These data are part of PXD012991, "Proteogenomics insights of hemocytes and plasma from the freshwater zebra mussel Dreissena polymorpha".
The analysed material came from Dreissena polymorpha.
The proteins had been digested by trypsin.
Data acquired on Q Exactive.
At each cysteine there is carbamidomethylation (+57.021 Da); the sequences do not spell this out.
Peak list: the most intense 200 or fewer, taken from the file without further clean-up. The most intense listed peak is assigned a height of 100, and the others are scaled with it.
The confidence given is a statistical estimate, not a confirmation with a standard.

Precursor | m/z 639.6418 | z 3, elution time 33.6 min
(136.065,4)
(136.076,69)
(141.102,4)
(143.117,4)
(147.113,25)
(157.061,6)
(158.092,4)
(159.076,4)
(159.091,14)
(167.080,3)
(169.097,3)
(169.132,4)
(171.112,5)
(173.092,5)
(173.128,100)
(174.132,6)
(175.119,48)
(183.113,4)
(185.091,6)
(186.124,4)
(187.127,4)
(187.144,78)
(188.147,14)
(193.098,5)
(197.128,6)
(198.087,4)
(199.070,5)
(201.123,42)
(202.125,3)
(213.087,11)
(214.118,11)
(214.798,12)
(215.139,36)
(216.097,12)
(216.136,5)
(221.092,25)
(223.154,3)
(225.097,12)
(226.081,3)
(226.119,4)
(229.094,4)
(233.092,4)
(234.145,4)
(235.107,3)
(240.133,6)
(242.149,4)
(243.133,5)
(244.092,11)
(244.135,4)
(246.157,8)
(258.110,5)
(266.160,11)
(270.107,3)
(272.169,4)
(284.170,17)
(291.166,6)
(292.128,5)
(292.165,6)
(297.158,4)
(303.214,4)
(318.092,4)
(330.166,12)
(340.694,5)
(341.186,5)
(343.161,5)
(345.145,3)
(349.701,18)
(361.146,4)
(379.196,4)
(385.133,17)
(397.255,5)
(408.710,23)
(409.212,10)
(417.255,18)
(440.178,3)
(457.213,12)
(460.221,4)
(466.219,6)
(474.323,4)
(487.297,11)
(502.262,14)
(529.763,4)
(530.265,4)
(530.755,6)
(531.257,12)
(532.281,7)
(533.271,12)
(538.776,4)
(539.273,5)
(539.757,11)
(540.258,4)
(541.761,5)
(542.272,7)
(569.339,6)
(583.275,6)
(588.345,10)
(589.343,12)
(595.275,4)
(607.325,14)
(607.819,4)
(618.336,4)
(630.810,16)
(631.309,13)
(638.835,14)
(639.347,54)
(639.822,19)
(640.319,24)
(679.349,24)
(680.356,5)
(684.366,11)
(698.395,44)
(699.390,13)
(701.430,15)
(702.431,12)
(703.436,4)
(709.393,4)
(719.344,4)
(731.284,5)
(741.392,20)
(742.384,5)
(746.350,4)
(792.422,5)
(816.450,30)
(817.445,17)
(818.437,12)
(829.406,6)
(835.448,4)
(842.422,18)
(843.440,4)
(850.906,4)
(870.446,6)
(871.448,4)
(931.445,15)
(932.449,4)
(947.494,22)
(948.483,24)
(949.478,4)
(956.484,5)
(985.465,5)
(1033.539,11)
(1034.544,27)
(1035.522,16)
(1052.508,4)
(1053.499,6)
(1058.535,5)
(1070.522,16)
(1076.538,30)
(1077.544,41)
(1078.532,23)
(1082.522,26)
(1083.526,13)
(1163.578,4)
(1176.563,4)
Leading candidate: YGANVNEVNNTGDTALHK
Probability: 0.99
Other possibilities: none in contention
Modifications: none | Calculated monoisotopic mass: 1915.9024 Da | Mass error: +0.6 ppm | Intensity explained: 14% | Cleavages seen: 11 of 17 | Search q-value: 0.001 | Organism: Dreissena polymorpha | Residues whose order the peaks leave open: Y1-G2, N4-V8, T14-A15
Matched peaks:
y1: 147.113
y2: 284.170
y3: 397.255
y5: 569.339
y6: 684.366
y7: 741.392
y8: 842.422
y9: 956.484
y10: 1070.522
b2: 221.092
b3: 292.128
y2-H2O: 266.160
y10-H2O: 1052.508
y10-NH3: 1053.499
a2: 193.098
imm Y: 136.076